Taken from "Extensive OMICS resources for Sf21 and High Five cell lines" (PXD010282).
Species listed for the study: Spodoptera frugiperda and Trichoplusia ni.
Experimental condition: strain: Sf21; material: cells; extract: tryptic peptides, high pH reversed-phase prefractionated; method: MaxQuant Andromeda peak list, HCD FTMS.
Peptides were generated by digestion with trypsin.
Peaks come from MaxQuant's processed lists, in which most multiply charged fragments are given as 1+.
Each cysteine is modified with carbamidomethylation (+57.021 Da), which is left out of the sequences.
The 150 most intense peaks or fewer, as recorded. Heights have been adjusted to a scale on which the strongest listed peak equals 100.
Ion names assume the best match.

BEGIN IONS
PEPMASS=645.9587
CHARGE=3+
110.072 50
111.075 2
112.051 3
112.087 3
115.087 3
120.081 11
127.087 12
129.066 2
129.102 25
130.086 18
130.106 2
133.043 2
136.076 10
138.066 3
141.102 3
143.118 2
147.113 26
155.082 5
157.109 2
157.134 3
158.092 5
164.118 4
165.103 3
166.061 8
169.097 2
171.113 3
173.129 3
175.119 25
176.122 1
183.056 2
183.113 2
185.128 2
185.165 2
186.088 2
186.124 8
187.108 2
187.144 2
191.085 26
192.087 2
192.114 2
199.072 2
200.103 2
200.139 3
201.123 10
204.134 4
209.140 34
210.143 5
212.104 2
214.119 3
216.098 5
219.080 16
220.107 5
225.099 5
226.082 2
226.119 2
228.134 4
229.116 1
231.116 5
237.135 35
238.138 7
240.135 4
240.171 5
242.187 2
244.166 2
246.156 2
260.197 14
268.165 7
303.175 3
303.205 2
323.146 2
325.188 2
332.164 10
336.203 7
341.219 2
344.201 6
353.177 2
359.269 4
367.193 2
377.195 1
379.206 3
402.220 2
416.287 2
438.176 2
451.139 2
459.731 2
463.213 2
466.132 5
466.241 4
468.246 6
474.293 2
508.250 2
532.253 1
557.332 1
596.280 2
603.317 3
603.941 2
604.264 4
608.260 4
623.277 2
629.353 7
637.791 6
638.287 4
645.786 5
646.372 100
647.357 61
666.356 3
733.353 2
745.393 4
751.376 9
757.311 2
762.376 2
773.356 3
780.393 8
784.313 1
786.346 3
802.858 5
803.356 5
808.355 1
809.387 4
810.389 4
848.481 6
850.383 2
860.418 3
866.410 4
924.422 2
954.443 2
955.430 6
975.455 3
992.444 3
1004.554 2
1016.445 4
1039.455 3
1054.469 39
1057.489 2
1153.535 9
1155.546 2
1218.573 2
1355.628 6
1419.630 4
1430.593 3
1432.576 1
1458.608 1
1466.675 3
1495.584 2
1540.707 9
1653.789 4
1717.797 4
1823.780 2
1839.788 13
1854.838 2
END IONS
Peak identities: {"110.072": "Imm-H", "111.075": "Imm-H isotope", "129.102": "y1-H2O", "130.086": "y1-NH3", "130.106": "y1-H2O isotope", "147.113": "y1", "155.082": "b2-CH4SO", "191.085": "a2", "192.087": "a2 isotope", "219.080": "b2", "242.187": "y2-H2O", "260.197": "y2", "268.165": "b3-CH4SO", "323.146": "int(GQH)", "325.188": "b4-CH4SO", "332.164": "b3", "359.269": "y3", "438.176": "int(GQHD)", "474.293": "y4", "557.332": "y5-CH4SO", "603.317": "y5-H2O", "745.393": "y7-CH4SO", "802.858": "y14 2+", "803.356": "y14 2+ isotope", "809.387": "y7", "850.383": "y15-H2O 2+", "860.418": "y8-CH4SO", "924.422": "y8", "1039.455": "y9", "1218.573": "y11-CH4SO", "1355.628": "y12-CH4SO", "1419.630": "y12", "1540.707": "y14-CH4SO", "1653.789": "y15-CH4SO", "1717.797": "y15"}
Suggested sequence: M(+15.99)AIGQHDKDDGMM(+15.99)DVLK
Confidence: 0.70
Other possibilities: M(+15.99)AIGQHDKDDGM(+15.99)MDVLK [0.25]
From protein: Nuclear pore complex protein Nup98-Nup96 (LOC118280944, A0A9R0F2A6)
Organism: Spodoptera frugiperda
Observed mass: 1934.854 Da